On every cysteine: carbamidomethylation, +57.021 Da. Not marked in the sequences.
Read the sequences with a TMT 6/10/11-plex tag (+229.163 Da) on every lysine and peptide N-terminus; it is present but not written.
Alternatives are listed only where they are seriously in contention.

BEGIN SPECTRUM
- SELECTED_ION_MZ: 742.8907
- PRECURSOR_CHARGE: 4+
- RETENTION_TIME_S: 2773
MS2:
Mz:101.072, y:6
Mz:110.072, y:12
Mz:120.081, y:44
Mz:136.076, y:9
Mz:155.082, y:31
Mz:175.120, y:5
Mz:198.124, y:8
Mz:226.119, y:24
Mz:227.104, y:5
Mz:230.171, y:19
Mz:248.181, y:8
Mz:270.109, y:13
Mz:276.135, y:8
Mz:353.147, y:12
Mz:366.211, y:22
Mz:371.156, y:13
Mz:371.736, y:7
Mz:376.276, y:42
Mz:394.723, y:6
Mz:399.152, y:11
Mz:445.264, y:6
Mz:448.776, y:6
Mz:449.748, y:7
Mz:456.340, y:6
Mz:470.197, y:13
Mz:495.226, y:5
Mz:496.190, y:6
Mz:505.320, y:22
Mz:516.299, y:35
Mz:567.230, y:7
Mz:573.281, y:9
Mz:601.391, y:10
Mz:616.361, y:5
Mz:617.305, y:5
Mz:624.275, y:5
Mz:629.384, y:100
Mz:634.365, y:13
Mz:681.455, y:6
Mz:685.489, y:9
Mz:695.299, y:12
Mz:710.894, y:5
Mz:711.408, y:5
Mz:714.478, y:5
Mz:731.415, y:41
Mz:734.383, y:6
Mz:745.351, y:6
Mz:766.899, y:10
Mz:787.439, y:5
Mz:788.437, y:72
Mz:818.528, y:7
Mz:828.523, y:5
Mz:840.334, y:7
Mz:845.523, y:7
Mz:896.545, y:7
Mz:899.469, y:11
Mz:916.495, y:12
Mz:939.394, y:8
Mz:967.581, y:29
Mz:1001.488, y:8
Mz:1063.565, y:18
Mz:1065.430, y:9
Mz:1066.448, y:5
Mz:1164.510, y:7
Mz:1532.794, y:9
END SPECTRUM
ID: GASAILPGAPGDEAPGSEVFQGPEEK
Probability correct: 99%
Molecular formula: C125[13C]8H208N30[15N]2O44
Theoretical neutral mass: 2967.5231 Da
Share of listed intensity explained: 73%
Bonds covered: 13 of 25
Peaks accounted for: 101.072 imm(Q), 120.081 imm(F), 155.082 internal PG, 226.119 internal PGA, 227.104 internal PE, 230.171 whole tag, 270.109 internal PGD, 276.135 internal FQ, 366.211 y(4)^2, 371.156 internal PGSE, 376.276 y(1), 394.723 y(5)^2, 399.152 internal PGDE, 445.264 b(3), 449.748 y(6)-H2O^2, 505.320 y(2), 516.299 b(4), 601.391 a(5), 629.384 b(5), 634.365 y(3), 731.415 y(4), 766.899 y(12)^2, 788.437 y(5), 896.545 b(8), 899.469 y(6)-NH3, 916.495 y(6), 967.581 b(9), 1001.488 y(17)^2, 1063.565 y(7), 1532.794 y(12)

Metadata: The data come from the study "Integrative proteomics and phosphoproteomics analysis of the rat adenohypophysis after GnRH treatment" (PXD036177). The sample derives from Rattus norvegicus. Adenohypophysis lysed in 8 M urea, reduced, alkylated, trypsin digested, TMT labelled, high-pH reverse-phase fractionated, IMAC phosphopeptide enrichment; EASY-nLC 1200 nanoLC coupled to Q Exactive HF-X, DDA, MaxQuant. For digestion, trypsin was used. Peptide fragmentation: HCD.